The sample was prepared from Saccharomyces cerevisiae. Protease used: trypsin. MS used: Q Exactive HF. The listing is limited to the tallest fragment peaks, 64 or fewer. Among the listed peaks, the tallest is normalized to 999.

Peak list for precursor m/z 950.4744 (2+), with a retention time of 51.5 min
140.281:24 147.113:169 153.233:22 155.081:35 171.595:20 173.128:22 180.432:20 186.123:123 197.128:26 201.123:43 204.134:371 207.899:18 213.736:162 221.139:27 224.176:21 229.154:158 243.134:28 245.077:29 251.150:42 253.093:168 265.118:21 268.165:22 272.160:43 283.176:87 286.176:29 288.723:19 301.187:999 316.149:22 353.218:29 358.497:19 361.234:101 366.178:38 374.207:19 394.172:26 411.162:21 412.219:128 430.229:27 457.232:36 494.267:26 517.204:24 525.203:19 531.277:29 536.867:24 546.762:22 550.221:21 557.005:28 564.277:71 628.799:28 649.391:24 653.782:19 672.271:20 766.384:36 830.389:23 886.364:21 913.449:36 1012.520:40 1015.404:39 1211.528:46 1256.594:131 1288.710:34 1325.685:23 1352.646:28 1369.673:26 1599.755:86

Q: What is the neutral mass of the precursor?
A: M = (m/z − 1.00728) × 2 = 1898.934 Da.

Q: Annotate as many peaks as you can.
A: {"147.113": "y1 +K", "204.134": "y2 +G", "301.187": "y3 +P", "430.229": "y4 +E", "531.277": "y5 +T", "494.267": "b4", "766.384": "b7 +GTN", "913.449": "b8 +F", "457.232": "b8^2", "1012.520": "b9 +V", "564.277": "b10^2 +D", "1256.594": "b11 +E", "628.799": "b11^2", "1369.673": "b12 +I", "1599.755": "b14 +TE", "186.123": "y2-H2O", "283.176": "y3-H2O", "412.219": "y4-H2O", "224.176": "b2-H2O", "361.234": "b3-H2O", "1352.646": "b12-NH3", "155.081": "int. PG", "243.134": "int. EI", "245.077": "int. DE", "251.150": "int. LH", "253.093": "int. HD", "366.178": "int. LHD", "411.162": "int. HDGT"}

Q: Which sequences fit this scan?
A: KLHDGTNFVDEITEPGK (confidence 99%)

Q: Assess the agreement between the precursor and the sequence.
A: Using the theoretical m/z of 950.4760, one obtains an error of -1.7 ppm.

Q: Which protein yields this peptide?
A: Alanine--tRNA ligase, mitochondrial (ALA1, P40825), residues 531 to 547.

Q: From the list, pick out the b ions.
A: b4, b7, b8, b9, b10, b11, b12 and b14.

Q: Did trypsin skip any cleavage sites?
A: 1 altogether: after K1.